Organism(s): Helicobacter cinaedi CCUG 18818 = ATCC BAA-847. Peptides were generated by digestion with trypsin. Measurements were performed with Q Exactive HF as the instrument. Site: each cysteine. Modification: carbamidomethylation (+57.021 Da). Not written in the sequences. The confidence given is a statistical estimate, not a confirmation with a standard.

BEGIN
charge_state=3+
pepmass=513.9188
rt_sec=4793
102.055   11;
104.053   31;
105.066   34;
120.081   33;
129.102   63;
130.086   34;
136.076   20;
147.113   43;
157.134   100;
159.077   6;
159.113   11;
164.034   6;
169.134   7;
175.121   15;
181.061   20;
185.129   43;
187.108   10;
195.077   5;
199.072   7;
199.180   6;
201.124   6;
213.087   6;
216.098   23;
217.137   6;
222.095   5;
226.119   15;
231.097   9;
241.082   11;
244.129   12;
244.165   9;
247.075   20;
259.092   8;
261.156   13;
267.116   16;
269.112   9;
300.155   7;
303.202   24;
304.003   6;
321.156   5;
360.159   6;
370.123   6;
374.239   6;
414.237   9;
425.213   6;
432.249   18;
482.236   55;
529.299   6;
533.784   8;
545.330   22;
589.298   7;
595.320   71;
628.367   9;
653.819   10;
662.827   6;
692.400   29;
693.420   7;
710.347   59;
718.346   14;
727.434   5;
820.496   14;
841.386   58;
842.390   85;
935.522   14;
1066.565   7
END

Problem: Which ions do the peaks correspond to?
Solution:
* 102.055 = imm E
* 104.053 = imm M
* 120.081 = imm F
* 129.102 = y1-H2O
* 130.086 = y1-NH3
* 147.113 = y1
* 199.072 = b2-NH3
* 216.098 = b2
* 300.155 = int. LEG
* 303.202 = y3
* 414.237 = y4-H2O
* 432.249 = y4
* 533.784 = y9++
* 545.330 = y5
* 589.298 = y10-H2O++
* 653.819 = y11-H2O++
* 662.827 = y11++
* 692.400 = y6
* 718.346 = y12-NH3++
* 820.496 = y7
* 935.522 = y8
* 1066.565 = y9

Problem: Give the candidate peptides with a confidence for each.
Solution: SQEEMDKFLEGVK (prob. 0.99)
Looks chimeric with: ALMDLGSYR (2+), giving y1 175.121, b2 185.129, y3 425.213, y4 482.236, y5 595.320, y6 710.347, y7 841.386